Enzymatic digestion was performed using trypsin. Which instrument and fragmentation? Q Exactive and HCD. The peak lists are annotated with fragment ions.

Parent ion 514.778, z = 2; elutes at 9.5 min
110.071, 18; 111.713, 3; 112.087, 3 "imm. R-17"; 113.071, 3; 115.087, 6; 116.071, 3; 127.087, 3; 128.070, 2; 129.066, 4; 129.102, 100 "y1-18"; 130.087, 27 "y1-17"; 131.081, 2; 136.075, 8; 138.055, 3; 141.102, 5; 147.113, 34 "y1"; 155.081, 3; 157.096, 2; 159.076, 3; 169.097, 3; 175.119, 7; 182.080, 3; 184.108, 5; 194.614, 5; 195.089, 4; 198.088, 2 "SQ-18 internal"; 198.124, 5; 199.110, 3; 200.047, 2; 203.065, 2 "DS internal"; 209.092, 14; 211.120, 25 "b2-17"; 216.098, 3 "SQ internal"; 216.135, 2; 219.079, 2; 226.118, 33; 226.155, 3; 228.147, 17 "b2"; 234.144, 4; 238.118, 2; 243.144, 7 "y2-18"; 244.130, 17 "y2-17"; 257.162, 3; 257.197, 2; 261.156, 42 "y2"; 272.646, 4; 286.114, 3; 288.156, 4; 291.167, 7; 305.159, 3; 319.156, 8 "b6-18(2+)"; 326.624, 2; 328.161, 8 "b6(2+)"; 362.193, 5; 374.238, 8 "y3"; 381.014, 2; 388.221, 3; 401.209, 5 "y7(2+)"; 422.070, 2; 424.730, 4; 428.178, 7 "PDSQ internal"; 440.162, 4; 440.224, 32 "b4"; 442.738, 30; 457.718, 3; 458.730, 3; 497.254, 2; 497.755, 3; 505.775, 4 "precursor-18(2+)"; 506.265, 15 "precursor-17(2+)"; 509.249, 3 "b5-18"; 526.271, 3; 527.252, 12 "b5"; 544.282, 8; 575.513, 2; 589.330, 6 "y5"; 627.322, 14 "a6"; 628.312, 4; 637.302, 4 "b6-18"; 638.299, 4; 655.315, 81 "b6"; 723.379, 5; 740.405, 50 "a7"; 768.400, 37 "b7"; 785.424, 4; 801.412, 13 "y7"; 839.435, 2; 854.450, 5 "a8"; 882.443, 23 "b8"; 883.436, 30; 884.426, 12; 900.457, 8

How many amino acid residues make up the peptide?
The peptide is 9 residues long.

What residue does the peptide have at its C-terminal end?
K, lysine.

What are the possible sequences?
ARPDSQINK 99%